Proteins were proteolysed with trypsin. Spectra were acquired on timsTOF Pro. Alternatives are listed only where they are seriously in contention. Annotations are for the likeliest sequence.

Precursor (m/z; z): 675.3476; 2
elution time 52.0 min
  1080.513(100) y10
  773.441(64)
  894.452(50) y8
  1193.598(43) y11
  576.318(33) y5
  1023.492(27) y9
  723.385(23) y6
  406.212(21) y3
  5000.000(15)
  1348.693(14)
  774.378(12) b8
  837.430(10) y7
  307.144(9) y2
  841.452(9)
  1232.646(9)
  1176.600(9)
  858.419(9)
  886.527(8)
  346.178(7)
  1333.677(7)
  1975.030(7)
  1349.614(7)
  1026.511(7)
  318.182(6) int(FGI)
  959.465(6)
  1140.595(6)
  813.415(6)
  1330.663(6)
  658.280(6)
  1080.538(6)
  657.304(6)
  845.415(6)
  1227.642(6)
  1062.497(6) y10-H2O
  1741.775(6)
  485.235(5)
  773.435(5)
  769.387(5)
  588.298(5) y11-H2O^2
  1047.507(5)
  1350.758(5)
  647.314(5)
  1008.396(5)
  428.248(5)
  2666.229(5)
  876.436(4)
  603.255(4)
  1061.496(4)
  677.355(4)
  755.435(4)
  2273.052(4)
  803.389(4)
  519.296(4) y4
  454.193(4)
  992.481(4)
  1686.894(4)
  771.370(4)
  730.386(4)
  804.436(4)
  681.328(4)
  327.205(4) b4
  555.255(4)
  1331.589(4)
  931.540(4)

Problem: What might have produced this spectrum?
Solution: GVIGEGNFGIVC(+57.02)K
Estimated confidence: high
Other contenders: n/a

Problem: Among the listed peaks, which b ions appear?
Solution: b4 and b8.